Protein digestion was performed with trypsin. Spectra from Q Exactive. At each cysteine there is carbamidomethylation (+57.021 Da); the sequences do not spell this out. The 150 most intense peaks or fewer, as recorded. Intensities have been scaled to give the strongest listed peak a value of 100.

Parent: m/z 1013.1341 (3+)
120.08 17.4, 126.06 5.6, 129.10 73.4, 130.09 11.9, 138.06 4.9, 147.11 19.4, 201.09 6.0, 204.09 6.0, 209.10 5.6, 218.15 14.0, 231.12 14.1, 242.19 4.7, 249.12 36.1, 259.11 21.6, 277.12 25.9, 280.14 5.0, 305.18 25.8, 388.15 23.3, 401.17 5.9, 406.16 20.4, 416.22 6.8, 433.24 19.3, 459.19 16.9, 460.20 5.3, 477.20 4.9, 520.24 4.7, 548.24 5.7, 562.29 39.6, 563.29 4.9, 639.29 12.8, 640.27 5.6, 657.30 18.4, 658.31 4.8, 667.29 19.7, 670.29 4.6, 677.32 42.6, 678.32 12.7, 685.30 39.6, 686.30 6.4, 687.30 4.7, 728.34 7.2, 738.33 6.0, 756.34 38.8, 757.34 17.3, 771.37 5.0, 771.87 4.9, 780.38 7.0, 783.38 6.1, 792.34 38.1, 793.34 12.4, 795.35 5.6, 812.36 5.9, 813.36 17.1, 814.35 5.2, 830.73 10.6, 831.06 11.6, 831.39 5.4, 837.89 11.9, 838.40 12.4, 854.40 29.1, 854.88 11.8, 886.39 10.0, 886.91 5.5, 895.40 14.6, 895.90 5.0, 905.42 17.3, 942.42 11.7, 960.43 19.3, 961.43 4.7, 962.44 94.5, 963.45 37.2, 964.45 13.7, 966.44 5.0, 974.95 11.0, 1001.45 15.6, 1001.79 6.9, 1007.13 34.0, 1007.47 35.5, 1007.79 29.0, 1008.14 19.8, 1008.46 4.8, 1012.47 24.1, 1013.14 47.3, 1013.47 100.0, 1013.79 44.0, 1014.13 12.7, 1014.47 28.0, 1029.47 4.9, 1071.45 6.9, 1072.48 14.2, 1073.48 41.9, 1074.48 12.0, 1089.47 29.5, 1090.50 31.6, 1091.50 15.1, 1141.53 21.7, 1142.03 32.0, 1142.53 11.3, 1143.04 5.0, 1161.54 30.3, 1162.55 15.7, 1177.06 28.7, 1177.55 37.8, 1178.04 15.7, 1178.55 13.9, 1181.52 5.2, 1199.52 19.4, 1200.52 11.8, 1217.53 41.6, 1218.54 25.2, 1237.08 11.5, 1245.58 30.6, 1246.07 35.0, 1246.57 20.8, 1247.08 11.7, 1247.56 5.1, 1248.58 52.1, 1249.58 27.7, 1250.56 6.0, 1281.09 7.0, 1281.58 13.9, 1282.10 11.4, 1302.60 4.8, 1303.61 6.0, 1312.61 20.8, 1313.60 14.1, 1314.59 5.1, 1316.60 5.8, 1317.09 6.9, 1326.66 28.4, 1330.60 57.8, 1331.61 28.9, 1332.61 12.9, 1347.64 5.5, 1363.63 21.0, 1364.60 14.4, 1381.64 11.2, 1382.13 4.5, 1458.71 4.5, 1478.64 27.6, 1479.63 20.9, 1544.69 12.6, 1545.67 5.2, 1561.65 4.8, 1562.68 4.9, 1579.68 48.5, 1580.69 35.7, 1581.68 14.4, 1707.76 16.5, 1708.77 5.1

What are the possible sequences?
EFEAAHAGFEQLKTDDSAQGLDDEQSAK
Match probability: 0.99

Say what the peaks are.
[(120.08, "immonium F"), (129.10, "y1-H2O"), (130.09, "y1-NH3"), (147.11, "y1"), (201.09, "internal-EA"), (209.10, "internal-AH"), (218.15, "y2"), (242.19, "internal-LK"), (249.12, "a2"), (259.11, "b2-H2O"), (277.12, "b2"), (280.14, "internal-AAH"), (305.18, "y3"), (388.15, "b3-H2O"), (401.17, "internal-GLDD"), (406.16, "b3"), (416.22, "y4-NH3"), (433.24, "y4"), (459.19, "b4-H2O"), (477.20, "b4"), (520.24, "a5"), (548.24, "b5"), (562.29, "y5"), (563.29, "y5 M+1"), (657.30, "b12-NH3++"), (667.29, "b6-H2O"), (677.32, "y6"), (678.32, "y6 M+1"), (685.30, "b6"), (686.30, "b6 M+1"), (687.30, "b6 M+2"), (728.34, "a7"), (738.33, "b7-H2O"), (756.34, "b7"), (757.34, "b7 M+1"), (771.37, "b14-H2O++"), (771.87, "b14-H2O++ M+1"), (780.38, "b14++"), (792.34, "y7"), (793.34, "y7 M+1"), (795.35, "b8-H2O"), (813.36, "b8"), (837.89, "b15++"), (838.40, "b15++ M+1"), (854.40, "y16++"), (886.91, "b16-NH3++"), (895.40, "b16++"), (895.90, "b16++ M+1"), (905.42, "y8"), (942.42, "b9-H2O"), (960.43, "b9"), (961.43, "b9 M+1"), (962.44, "y9"), (963.45, "y9 M+1"), (966.44, "y18-NH3++"), (974.95, "y18++"), (1007.13, "prec-H2O+++"), (1007.47, "prec-H2O+++ M+1"), (1013.14, "prec+++"), (1013.47, "prec+++ M+1"), (1029.47, "b19-H2O++"), (1071.45, "b10-H2O"), (1072.48, "y10-H2O"), (1073.48, "y10-NH3"), (1074.48, "y10-NH3 M+1"), (1089.47, "b10"), (1090.50, "y10"), (1091.50, "y10 M+1"), (1141.53, "y21++"), (1142.03, "y21++ M+1"), (1142.53, "y21++ M+2"), (1161.54, "y11"), (1162.55, "y11 M+1"), (1177.06, "y22++"), (1177.55, "y22++ M+1"), (1199.52, "b11-H2O"), (1200.52, "b11-H2O M+1"), (1217.53, "b11"), (1218.54, "b11 M+1"), (1237.08, "y23-NH3++"), (1245.58, "y23++"), (1246.07, "y23++ M+1"), (1246.57, "y23++ M+2"), (1247.08, "y23++ M+3"), (1248.58, "y12"), (1249.58, "y12 M+1"), (1281.09, "y24++"), (1281.58, "y24++ M+1"), (1312.61, "b12-H2O"), (1316.60, "y25++"), (1317.09, "y25++ M+1"), (1330.60, "b12"), (1331.61, "b12 M+1"), (1332.61, "b12 M+2"), (1458.71, "b13"), (1478.64, "y14"), (1479.63, "y14 M+1"), (1561.65, "y15-H2O"), (1579.68, "y15"), (1580.69, "y15 M+1"), (1707.76, "y16"), (1708.77, "y16 M+1")]

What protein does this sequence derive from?
TSA1-like protein (NAI2, Q9LSB4), residues 158 to 185.

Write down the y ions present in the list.
y1, y2, y3, y4, y5, y6, y7, y8, y9, y10, y11, y12, y14, y15, y16, y18, y21, y22, y23, y24 and y25.

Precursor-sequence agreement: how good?
Calculation gives m/z 1013.1268, hence an error of +7.2 ppm.